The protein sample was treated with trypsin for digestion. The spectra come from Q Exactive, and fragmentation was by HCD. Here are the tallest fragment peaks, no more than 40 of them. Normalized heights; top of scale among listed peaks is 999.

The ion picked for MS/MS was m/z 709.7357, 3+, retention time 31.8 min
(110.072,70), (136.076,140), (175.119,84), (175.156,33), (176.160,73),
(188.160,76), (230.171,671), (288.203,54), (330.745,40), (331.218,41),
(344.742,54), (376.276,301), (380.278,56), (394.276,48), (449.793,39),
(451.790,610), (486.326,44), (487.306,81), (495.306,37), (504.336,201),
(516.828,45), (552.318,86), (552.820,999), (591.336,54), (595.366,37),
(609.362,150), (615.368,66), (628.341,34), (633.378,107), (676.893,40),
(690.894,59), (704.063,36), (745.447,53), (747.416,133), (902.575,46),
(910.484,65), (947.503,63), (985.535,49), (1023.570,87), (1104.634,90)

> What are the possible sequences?
#1 (+229.16)-TK(+229.16)VDSDLYNEQK(+229.16), confident, 99%

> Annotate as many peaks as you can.
immonium Y: 136.076
whole tag: 230.171
b1: 331.218
b2++: 344.742
y1: 376.276
b3++: 394.276
b4++: 451.790
y2-H2O: 486.326
y2-NH3: 487.306
b5++: 495.306
y2: 504.336
b6++: 552.820
b7++: 609.362
y3-H2O: 615.368
y3: 633.378
b8++: 690.894
p-NH3+++: 704.063
y4: 747.416
b4: 902.575
y5: 910.484
y6: 1023.570
b6: 1104.634

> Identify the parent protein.
Interferon gamma inducible protein 47 (Ifi47, Q99M59), residues 188 to 199.

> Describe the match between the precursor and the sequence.
The calculated m/z comes out at 709.7349, for an error of +1.2 ppm.

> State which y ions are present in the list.
y1, y2, y3, y4, y5 and y6.